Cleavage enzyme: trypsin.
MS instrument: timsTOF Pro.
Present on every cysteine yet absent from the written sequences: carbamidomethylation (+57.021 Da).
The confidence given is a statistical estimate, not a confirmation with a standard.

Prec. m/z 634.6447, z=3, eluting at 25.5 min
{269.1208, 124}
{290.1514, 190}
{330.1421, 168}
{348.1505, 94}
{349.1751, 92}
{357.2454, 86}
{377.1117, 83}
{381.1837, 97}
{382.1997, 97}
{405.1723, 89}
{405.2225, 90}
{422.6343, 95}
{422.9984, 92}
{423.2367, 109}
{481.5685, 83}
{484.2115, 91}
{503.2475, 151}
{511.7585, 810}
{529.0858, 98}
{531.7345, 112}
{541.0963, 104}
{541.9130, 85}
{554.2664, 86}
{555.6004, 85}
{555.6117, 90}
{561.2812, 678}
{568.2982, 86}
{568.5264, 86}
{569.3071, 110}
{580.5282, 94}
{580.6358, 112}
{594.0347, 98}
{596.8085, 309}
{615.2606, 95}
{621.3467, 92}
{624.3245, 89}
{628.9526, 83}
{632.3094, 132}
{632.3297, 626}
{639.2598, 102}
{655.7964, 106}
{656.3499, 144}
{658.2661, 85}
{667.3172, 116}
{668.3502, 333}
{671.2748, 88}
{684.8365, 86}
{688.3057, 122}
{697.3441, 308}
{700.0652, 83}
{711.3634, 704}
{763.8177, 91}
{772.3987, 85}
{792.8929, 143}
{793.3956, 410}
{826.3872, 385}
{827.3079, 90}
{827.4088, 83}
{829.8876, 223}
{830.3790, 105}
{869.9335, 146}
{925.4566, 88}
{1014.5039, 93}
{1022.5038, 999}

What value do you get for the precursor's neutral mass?
Subtract 1.00728 from the m/z and multiply the result by 3: 1900.912 Da.

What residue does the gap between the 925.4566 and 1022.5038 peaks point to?
The gap is 97.0472, which matches proline (P), residue mass 97.0528.

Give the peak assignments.
423.2367  y3
697.3441  y5
349.1751  y5(2+)
826.3872  y6
925.4566  y7
1022.5038  y8
511.7585  y8(2+)
568.2982  y9(2+)
596.8085  y10(2+)
632.3297  y11(2+)
711.3634  y13(2+)
792.8929  y14(2+)
561.2812  y15(3+)
869.9335  y16(2+)
405.2225  y3-H2O
503.2475  y8-NH3(2+)
290.1514  a3
330.1421  int PYS-H2O
348.1505  int PYS
405.1723  int GPYS

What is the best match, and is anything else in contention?
YGPYSAAGLPVEHHTFR - 0.99